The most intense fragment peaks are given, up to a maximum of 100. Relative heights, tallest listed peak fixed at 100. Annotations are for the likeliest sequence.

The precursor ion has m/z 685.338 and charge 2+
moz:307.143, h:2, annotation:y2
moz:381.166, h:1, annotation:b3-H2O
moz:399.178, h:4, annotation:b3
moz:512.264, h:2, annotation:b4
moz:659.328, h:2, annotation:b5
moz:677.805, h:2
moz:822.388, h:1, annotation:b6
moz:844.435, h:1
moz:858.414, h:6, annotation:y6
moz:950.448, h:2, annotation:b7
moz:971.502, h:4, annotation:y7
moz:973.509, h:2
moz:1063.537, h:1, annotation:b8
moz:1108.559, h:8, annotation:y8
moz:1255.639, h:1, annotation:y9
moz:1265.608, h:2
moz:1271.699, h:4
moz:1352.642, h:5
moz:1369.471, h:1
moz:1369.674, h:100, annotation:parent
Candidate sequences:
  NFHIFYQIC(+57.02)K | confident, 99%
Formula: C65H92N16O15S
Calculated monoisotopic mass: 1368.6649 Da
Explained intensity: 89%
Backbone bonds with an ion: 8 of 9
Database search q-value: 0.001
Species: Mus musculus
Order taken from the database: C9-K10

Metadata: The specimen is from Mus musculus. Sample conditions: material: kidney. Protein cleavage by trypsin. Measurements were performed with timsTOF Pro as the instrument. Note that fragments of known charge are reported as if singly charged.